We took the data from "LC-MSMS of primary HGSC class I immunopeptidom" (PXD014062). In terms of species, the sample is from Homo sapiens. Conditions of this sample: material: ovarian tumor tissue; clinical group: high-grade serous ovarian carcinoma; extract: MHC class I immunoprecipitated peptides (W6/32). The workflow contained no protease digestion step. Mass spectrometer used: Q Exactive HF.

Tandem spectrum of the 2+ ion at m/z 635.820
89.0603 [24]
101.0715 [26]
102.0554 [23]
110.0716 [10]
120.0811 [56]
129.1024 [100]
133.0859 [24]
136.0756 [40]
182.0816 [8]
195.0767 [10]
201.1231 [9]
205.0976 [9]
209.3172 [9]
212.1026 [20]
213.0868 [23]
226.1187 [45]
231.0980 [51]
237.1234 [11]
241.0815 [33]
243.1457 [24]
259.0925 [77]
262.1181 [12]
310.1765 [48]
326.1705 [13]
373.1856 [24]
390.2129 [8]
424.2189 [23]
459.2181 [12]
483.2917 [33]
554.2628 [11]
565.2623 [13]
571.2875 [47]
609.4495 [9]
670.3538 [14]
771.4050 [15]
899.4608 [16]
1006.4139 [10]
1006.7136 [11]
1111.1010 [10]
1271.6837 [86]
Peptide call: EEIQTVFNKY (confident, 99%)
Chemical formula: C58H87N13O19
Share of listed intensity explained: 52%
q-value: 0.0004
Protein match: Deoxynucleotidyltransferase terminal-interacting protein 1 (DNTTIP1, Q9H147)
Position in protein: 80-89
Order not fixed by the main ion series: none
Matched peaks: 182.08 [y1+] | 310.18 [y2+] | 424.22 [y3+] | 571.29 [y4+] | 670.35 [y5+] | 771.41 [y6+] | 899.46 [y7+] | 259.09 [b2+] | 554.26 [y4-NH3+] | 241.08 [b2-H2O+] | 102.06 [a1+] | 231.10 [a2+] | 201.12 [int(TV)] | 243.15 [int(NK)] | 262.12 [int(FN)] | 390.21 [int(FNK)] | 101.07 [Imm-Q] | 120.08 [Imm-F] | 136.08 [Imm-Y]